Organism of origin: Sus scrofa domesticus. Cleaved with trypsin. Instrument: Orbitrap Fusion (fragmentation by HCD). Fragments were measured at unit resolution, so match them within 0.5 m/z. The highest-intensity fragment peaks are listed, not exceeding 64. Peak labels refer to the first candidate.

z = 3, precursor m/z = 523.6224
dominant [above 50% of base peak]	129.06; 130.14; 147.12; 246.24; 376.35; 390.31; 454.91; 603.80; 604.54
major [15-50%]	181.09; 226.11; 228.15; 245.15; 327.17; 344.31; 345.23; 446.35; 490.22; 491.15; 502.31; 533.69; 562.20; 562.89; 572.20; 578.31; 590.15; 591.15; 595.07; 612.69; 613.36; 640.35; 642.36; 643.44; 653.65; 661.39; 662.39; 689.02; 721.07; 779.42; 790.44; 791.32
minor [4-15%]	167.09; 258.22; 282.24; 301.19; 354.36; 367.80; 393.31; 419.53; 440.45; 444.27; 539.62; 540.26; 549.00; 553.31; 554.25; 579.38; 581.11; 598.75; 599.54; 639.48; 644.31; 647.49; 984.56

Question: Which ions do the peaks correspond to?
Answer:
147.12 → y1 +K
246.24 → y2 +V
446.35 → y4 +TV
661.39 → y7 +ASG
790.44 → y8 +E
984.56 → y10 +GH
598.75 → y12 2+ +VL
721.07 → y14 2+ +PM(ox)
226.11 → b2 +KP
642.36 → b6
779.42 → b7 +H
390.31 → b7 2+
454.91 → b8 2+ +E
490.22 → b9 2+ +A
533.69 → b10 2+ +S
562.20 → b11 2+ +G
129.06 → y1-H2O
228.15 → y2-H2O
553.31 → b11-H2O 2+
603.80 → b12-H2O 2+
444.27 → a4
345.23 → y3 or a3
643.44 → b6 isotope
791.32 → y8 isotope

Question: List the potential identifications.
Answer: KPM(ox)VLGHEASGTVVK
Estimated confidence: 0.99

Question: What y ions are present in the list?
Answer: y1, y2, y4, y7, y8, y10, y12 and y14.